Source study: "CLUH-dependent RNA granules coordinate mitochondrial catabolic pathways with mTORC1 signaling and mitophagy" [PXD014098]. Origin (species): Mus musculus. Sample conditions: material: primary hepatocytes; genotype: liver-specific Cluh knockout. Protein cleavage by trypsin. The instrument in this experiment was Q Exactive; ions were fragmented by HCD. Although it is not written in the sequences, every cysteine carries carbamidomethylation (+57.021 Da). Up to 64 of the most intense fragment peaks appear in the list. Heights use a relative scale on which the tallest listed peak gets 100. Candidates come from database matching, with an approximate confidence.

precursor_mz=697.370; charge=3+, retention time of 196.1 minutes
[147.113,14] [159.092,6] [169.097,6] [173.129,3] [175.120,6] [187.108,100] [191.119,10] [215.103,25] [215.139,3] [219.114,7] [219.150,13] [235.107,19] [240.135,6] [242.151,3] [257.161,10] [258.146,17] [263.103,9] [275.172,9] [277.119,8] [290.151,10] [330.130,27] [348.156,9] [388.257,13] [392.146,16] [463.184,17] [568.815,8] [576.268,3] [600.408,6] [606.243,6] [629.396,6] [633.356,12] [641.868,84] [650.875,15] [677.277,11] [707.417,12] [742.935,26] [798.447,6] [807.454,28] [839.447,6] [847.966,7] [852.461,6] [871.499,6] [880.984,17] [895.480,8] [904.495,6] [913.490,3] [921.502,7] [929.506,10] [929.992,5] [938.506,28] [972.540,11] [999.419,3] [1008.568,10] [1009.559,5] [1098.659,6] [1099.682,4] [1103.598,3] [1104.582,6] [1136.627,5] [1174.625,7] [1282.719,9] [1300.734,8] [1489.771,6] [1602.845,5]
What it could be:
1) DVDFEAIW(ox)GAVRDIVLQK	strong
Elemental formula: C95H148N24O29 | Calculated monoisotopic mass: 2089.0844 Da | Bonds covered: 11 of 17 | Protein: Uricase (Uox, P25688) | Position in protein: 203-220 | Organism: Mus musculus | Measured neutral mass: 2089.088 Da | Residues the ladder does not order: D1-V2, G9-D13, I14-V15
Fragment matches:
[147.113,14](y1) [159.092,6](Imm-W) [169.097,6](unknown) [173.129,3](unknown) [175.120,6](unknown) [187.108,100](a2) [191.119,10](unknown) [215.103,25](b2) [215.139,3](unknown) [219.114,7](unknown) [219.150,13](unknown) [235.107,19](internal DF-CO) [240.135,6](unknown) [242.151,3](internal LQ) [257.161,10](y2-H2O) [258.146,17](y2-NH3) [263.103,9](internal DF) [275.172,9](y2) [277.119,8](internal FE) [290.151,10](unknown) [330.130,27](b3) [348.156,9](internal FEA) [388.257,13](y3) [392.146,16](internal DFE) [463.184,17](internal DFEA) [568.815,8](unknown) [576.268,3](unknown) [600.408,6](y5) [606.243,6](b5) [629.396,6](unknown) [633.356,12](unknown) [641.868,84](y11-H2O^2) [650.875,15](y11^2) [677.277,11](b6) [707.417,12](y12^2) [742.935,26](y13^2) [798.447,6](y14-H2O^2) [807.454,28](y14^2) [839.447,6](unknown) [847.966,7](unknown) [852.461,6](unknown) [871.499,6](unknown) [880.984,17](y15^2) [895.480,8](unknown) [904.495,6](unknown) [913.490,3](unknown) [921.502,7](unknown) [929.506,10](y16-H2O^2) [929.992,5](y16-NH3^2) [938.506,28](y16^2) [972.540,11](unknown) [999.419,3](unknown) [1008.568,10](unknown) [1009.559,5](unknown) [1098.659,6](y10) [1099.682,4](unknown) [1103.598,3](unknown) [1104.582,6](unknown) [1136.627,5](unknown) [1174.625,7](unknown) [1282.719,9](y11-H2O) [1300.734,8](y11) [1489.771,6](unknown) [1602.845,5](unknown)